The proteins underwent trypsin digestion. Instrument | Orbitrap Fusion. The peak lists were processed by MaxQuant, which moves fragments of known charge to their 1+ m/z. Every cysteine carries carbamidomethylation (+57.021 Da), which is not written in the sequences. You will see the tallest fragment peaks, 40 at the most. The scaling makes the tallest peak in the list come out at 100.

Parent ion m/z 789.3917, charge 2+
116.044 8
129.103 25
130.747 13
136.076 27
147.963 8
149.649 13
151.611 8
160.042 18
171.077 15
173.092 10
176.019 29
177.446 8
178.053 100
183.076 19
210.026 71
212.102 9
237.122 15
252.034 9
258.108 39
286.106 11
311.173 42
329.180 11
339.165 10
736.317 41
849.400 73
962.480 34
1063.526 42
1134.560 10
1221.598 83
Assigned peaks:
  736.317 y7
  849.400 y8 +I
  962.480 y9 +I
  1063.526 y10 +T
  1134.560 y11 +A
  1221.598 y12 +S
  258.108 b3 +EAG
  183.076 b2-H2O
  339.165 b4-H2O
  173.092 a2
Sequence: EAGVSATIITDNSGSR (confidence 0.90)
Formula: C63H108N20O27; Theoretical neutral mass: 1576.7693 Da; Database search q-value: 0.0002